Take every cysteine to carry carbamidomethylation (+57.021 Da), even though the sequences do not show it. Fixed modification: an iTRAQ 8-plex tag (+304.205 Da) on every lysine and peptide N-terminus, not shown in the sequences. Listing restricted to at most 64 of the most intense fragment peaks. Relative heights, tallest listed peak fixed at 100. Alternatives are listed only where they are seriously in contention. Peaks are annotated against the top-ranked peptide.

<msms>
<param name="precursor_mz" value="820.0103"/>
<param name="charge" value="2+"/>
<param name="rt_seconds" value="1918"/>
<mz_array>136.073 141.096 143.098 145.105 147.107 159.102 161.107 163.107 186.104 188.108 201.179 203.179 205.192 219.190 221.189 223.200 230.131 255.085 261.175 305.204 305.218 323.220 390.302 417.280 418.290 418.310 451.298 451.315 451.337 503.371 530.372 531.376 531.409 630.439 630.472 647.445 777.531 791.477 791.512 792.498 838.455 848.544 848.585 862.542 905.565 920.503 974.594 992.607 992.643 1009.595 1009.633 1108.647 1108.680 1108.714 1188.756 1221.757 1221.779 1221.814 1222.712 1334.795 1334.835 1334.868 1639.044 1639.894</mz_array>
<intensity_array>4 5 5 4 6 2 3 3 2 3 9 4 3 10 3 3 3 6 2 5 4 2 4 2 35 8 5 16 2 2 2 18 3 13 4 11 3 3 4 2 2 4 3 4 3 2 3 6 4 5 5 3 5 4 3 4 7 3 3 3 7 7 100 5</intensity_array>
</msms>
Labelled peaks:
* 451.315 = y1
* 647.445 = y3
* 791.477 = y5
* 862.542 = y6
* 1009.595 = y7
* 1108.680 = y8
* 1221.757 = y9
* 418.290 = b1
* 531.376 = b2
* 630.439 = b3
* 777.531 = b4
* 848.544 = b5
* 905.565 = b6
* 992.607 = b7
* 974.594 = b7-18
* 390.302 = a1
Proposed peptide: IIVFAGSPVK, 99%
Formula: C64[13C]14H131N17[15N]2O18
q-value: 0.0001
Protein: 26S proteasome non-ATPase regulatory subunit 4 homolog (Ahy_A01g003961, A0A445EUE2)
Residues: 110-119
Precursor neutral mass: 1638.006 Da
Order taken from the database: P8-V9

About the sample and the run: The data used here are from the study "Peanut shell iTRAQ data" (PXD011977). The biological material was derived from Arachis hypogaea. Conditions of this sample: run type: fraction series; material: shell; extract: high-pH reversed-phase peptide fraction; itraq channels: mixed treatment conditions. Peptides were produced with trypsin as the protease. MS instrument: TripleTOF 5600.